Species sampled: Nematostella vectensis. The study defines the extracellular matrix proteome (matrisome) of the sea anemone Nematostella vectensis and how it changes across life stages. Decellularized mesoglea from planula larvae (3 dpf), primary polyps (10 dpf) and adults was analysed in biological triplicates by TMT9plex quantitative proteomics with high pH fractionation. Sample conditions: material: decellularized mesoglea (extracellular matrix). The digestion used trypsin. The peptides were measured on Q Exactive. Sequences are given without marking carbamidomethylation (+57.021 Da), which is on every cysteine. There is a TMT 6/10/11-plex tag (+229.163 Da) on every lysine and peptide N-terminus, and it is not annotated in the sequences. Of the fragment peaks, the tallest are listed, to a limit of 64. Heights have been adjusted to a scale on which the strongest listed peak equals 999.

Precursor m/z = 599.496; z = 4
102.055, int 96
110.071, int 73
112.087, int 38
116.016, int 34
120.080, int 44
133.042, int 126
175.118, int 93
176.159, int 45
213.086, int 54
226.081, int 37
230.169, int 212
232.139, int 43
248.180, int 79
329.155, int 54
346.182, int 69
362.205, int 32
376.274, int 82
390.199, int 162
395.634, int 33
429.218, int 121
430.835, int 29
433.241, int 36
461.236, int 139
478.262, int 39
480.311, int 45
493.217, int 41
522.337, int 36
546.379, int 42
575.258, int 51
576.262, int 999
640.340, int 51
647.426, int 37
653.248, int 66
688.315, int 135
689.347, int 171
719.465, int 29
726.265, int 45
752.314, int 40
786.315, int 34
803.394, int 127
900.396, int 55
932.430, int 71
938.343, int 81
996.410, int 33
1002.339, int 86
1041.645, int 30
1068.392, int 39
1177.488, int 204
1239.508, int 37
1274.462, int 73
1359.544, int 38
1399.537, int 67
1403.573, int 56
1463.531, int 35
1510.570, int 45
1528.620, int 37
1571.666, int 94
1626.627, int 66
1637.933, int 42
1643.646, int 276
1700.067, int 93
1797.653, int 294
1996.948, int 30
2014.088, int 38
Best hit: CADINECSTIPDVCM[Oxidation]NGR with a calcium ion in place of two protons (+37.947 Da); the site is not settled (confidence 90%)
Labelled peaks: {"y1": 175.12, "y2": 232.14, "y3": 346.18, "y4": 493.22, "y5": 653.25, "y6": 752.31, "y8": 1002.34, "y12": 1463.53, "b1": 390.20, "b2": 461.24, "b3": 576.26, "b4": 689.35, "b5": 803.39, "b6": 932.43, "b12": 1643.65, "y3-NH3": 329.16, "y4-CH4SO": 429.22, "y6-CH4SO": 688.32, "y8-CH4SO": 938.34, "y11-CH4SO": 1239.51, "y12-CH4SO": 1399.54, "b12-NH3": 1626.63, "a1": 362.21, "a2": 433.24, "immonium E": 102.06, "immonium R-NH3": 112.09, "immonium C(cam)": 133.04, "intact tag": 230.17}